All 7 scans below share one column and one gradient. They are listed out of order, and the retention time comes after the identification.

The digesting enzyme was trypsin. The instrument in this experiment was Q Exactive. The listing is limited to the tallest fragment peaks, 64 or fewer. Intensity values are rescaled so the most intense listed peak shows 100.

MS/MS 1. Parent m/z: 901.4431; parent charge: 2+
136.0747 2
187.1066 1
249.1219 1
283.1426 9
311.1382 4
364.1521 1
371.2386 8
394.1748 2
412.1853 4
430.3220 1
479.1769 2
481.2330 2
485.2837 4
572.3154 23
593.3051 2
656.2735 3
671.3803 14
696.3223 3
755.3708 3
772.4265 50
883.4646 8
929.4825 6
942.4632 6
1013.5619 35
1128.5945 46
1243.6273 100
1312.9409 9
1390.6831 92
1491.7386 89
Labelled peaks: 1243.63 -> y11+, 1390.68 -> y12+, 1491.74 -> y13+, 772.43 -> y7+, 1128.59 -> y10+, 1013.56 -> y9+, 572.32 -> y5+, 671.38 -> y6+, 283.14 -> a2+, 371.24 -> y3+, 883.46 -> y8-NH3+, 311.14 -> b2+, 412.19 -> b3+, 485.28 -> y4+, 656.27 -> b5-H2O+, 479.18 -> TFDD internal, 394.17 -> b3-H2O+, 136.07 -> imm. Y, 249.12 -> TF internal, 187.11 -> VS internal, 364.15 -> TFD internal
Sequence: FYTFDDLQTVSNPVR
Assignment confidence: 99%
RT (min): 51.0

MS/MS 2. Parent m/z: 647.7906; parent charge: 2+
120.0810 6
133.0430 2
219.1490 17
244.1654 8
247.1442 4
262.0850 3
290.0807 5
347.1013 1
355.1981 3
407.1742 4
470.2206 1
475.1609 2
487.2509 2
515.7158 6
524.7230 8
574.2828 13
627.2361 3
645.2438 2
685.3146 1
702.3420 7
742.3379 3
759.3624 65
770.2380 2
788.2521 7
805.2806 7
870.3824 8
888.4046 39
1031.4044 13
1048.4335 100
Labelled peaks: 1048.43 -> y9+, 759.36 -> y7+, 888.40 -> y8+, 219.15 -> a2+, 574.28 -> y5+, 1031.40 -> y9-NH3+, 524.72 -> y9++, 244.17 -> y2+, 702.34 -> y6+, 515.72 -> y9-H2O++, 120.08 -> imm. F, 290.08 -> C[Carbamidomethyl]E internal, 247.14 -> b2+, 407.17 -> b3+, 742.34 -> y7-NH3+, 355.20 -> y3-H2O+, 262.09 -> C[Carbamidomethyl]E-CO internal, 487.25 -> y4+, 133.04 -> imm. C(cam), 475.16 -> C[Carbamidomethyl]EGQ internal, 347.10 -> C[Carbamidomethyl]EG internal, 470.22 -> y4-NH3+, 685.31 -> y6-NH3+
Sequence: FVC[Carbamidomethyl]EGQSNEPK
Assignment confidence: 99%
RT (min): 18.6

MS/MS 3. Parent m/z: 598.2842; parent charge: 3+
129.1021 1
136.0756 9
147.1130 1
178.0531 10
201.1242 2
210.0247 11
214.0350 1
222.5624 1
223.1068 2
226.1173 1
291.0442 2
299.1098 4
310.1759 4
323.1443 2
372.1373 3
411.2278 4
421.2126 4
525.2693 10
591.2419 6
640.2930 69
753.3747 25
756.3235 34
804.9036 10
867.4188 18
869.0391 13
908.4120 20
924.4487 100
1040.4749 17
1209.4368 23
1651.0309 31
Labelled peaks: 924.45 -> y8+, 640.29 -> y5+, 756.32 -> b6+, 753.37 -> y6+, 908.41 -> b8-H2O+, 867.42 -> y7+, 1040.47 -> b9+, 525.27 -> y4+, 136.08 -> imm. Y, 591.24 -> b5-H2O+, 310.18 -> y2+, 411.23 -> y3+, 223.11 -> a2+, 129.10 -> y1-H2O+, 147.11 -> y1+
Sequence: YSDKDFLGNIDNTYK
Assignment confidence: 99%
RT (min): 43.6

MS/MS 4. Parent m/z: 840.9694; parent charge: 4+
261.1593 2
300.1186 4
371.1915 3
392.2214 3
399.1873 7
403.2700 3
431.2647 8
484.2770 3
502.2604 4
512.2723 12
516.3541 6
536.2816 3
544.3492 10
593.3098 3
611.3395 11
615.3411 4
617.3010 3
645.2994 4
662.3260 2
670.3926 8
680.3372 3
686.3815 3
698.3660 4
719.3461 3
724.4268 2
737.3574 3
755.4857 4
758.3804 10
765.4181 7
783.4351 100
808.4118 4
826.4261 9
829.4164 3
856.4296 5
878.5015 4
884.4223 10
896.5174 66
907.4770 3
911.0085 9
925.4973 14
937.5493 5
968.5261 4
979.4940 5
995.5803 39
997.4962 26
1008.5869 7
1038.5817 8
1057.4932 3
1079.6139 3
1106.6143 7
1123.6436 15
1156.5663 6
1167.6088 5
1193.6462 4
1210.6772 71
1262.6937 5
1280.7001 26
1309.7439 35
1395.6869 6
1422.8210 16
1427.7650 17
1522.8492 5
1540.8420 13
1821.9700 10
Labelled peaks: 783.44 -> y8+, 1210.68 -> y12+, 896.52 -> y9+, 995.58 -> y10+, 1309.74 -> y13+, 1280.70 -> b15+, 1427.77 -> b16+, 1422.82 -> y14+, 1123.64 -> y11+, 1540.84 -> b17+, 512.27 -> PSDVL internal, 611.34 -> PSDVLV internal, 544.35 -> b5+, 911.01 -> y18++, 431.26 -> b4+, 399.19 -> PSDV internal, 1008.59 -> b11+, 765.42 -> y8-H2O+, 1106.61 -> y11-NH3+, 516.35 -> a5+, 937.55 -> b10+, 1522.85 -> b17-H2O+, 1262.69 -> b15-H2O+, 1193.65 -> y12-NH3+, 300.12 -> PSD internal, 502.26 -> y5+, 615.34 -> y6+, 878.50 -> y9-H2O+, 403.27 -> a4+, 686.38 -> y7+, 1079.61 -> b12+, 371.19 -> y4-NH3+, 392.22 -> y8++, 261.16 -> b2+
Sequence: IFLGLPAAPGAAGSGFIPSDVLVSQVLPAINGSPK
Assignment confidence: 99%
RT (min): 71.9

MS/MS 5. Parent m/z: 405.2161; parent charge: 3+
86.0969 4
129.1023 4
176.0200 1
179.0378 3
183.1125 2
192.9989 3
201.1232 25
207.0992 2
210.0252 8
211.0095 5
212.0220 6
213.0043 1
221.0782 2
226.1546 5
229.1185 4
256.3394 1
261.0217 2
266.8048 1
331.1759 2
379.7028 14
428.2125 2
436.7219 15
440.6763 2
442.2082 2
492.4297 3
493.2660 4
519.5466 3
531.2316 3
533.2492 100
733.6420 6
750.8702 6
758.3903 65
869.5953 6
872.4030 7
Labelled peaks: 533.25 -> y4+, 758.39 -> y6+, 201.12 -> a2+, 436.72 -> y7++, 379.70 -> y6++, 226.15 -> PK internal, 229.12 -> b2+, 86.10 -> imm. L/I, 493.27 -> y8++, 331.18 -> y5++, 428.21 -> y7-NH3++
Sequence: DIINPKPC[Carbamidomethyl]TR
Assignment confidence: 99%
RT (min): 22.8

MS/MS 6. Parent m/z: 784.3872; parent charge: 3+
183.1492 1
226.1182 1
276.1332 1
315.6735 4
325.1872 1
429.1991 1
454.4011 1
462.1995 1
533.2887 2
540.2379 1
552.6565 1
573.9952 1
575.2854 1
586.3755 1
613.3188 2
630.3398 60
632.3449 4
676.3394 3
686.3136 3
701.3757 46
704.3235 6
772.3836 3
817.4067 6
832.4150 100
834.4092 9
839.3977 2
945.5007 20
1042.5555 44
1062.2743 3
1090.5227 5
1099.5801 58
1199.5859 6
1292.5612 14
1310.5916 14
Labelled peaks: 832.42 -> y7+, 630.34 -> y5+, 1099.58 -> y10+, 701.38 -> y6+, 1042.56 -> y9+, 945.50 -> y8+, 704.32 -> b6+, 817.41 -> b7+, 315.67 -> y5++, 686.31 -> b6-H2O+, 533.29 -> y4+, 613.32 -> y5-NH3+, 429.20 -> b4+, 276.13 -> FQ internal, 462.20 -> GEFQ internal, 325.19 -> PQV internal, 226.12 -> PQ internal
Sequence: LEGEFQITNGYGPIMAPQVMR
Assignment confidence: 99%
RT (min): 55.7

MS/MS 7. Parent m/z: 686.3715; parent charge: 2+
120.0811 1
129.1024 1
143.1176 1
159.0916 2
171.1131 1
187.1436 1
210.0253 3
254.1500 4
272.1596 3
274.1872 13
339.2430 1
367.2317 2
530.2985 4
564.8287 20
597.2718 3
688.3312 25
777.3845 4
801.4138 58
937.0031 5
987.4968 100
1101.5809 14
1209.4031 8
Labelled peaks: 987.50 -> y8+, 801.41 -> y7+, 688.33 -> y6+, 274.19 -> y2+, 254.15 -> b3-H2O+, 272.16 -> b3+, 367.23 -> b4-H2O+, 159.09 -> imm. W, 171.11 -> b2+, 143.12 -> a2+
Sequence: VATLWLNNADVR
Assignment confidence: 99%
RT (min): 45.9